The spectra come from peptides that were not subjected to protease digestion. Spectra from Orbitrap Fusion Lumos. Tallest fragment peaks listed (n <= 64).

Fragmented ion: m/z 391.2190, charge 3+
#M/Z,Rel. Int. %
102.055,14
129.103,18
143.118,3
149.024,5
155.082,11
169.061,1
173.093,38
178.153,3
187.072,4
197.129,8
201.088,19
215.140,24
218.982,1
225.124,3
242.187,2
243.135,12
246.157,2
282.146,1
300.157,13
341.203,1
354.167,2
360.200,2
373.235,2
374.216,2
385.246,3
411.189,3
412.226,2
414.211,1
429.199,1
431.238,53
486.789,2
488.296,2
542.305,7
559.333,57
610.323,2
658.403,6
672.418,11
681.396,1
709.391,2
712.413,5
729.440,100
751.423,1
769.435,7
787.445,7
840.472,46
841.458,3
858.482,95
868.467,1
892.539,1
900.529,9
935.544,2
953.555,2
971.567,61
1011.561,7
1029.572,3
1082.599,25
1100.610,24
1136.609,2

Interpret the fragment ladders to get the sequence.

The precursor m/z of 391.2190 at charge 3+ translates to a neutral mass of 1170.635 Da.

y ions: C-terminus first, starting mass water plus a proton (19.018):
y2 246.157: +227.139 = a gap that could be A + R, or L/I + N, or Q + V
y3 374.216: +128.059 = Q
y4 431.238: +57.022 = G
y5 559.333: +128.095 = K
y6 672.418: +113.085 = L/I
y7 729.440: +57.022 = G
y8 858.482: +129.042 = E
y9 971.567: +113.085 = L/I
y10 1100.610: +129.043 = E
The gap from the last y ion to the whole peptide (MH+) is 71.03, which corresponds to A

b series (read from the N-terminus; start 1.007, a proton):
b2 201.088: +200.081 = a gap that could be A + E, or C + P
b(n) 1082.599: +881.511 = an unread stretch
Step from the last b ion to MH+ less water: 71.03 = A

The complement of y 246.157 lies 156.11 from b 1082.599: R

Result: AEIEGLKGQRA, 1170.636 Da (calculated). The masses do not tell L from I, so that choice is not read from the ladders.

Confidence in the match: 99%
Assigned peaks: y2+ (246.157); y3+ (374.216); y4+ (431.238); y5+ (559.333); y6+ (672.418); y7+ (729.440); y8+ (858.482); y9+ (971.567); y10+ (1100.610); b2+ (201.088); b10+ (1082.599); y4-NH3+ (414.211); y5-NH3+ (542.305); y7-NH3+ (712.413); y8-H2O+ (840.472); y8-NH3+ (841.458); y9-H2O+ (953.555); a2+ (173.093); int EG-H2O (169.061); int EG (187.072); int EI-CO (215.140); int EI-H2O (225.124); int LK (242.187); int EI (243.135); int IEG-H2O (282.146); int IEG (300.157); int EIEG (429.199); immonium E (102.055)